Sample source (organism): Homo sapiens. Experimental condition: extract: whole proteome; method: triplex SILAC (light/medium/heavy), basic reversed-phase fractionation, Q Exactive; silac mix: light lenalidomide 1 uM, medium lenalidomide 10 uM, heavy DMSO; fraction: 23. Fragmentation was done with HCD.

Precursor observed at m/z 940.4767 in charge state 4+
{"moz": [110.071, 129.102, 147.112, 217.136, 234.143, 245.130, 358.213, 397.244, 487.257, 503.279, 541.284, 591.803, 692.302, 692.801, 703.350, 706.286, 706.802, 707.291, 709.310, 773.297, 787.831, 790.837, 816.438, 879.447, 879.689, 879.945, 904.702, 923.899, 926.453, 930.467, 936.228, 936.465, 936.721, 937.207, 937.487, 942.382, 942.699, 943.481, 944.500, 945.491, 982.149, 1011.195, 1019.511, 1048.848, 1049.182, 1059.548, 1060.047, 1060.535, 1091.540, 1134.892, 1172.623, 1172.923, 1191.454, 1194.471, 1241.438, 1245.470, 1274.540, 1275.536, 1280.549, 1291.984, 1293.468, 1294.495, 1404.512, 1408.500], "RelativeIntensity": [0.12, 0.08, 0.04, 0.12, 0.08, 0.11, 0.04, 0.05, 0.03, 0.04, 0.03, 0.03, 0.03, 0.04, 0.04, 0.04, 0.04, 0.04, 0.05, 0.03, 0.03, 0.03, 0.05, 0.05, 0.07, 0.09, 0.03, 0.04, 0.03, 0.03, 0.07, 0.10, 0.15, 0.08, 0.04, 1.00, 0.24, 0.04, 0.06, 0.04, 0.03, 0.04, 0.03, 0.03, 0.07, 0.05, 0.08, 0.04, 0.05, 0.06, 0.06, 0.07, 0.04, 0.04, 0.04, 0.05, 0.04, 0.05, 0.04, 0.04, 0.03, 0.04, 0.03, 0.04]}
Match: MLLEKDVNPGGKEETPGQRPAVTETHQLAELNEK
How sure: 0.90
Molecular formula: C160H264N46O56S | Taxon: Homo sapiens | Observed mass: 3757.878 Da | Order not shown by the fragments: M1-L2, D6-N8, P9-T15, P16-E24, A29-E30, L31-E33
Matched peaks:
110.071 imm H
217.136 a2
245.130 b2
1060.047 y19++ 13C
129.102 y1-H2O
936.228 parent-NH3++++
1049.182 y29+++ 13C
944.500 y8
1091.540 y30+++
1059.548 y19++
816.438 y7
879.447 y32++++
503.279 y4
147.112 y1
943.481 b8
703.350 y6
358.213 b3
487.257 b4
1019.511 b28+++
541.284 y9++
926.453 b8-NH3
591.803 y10++
1048.848 y29+++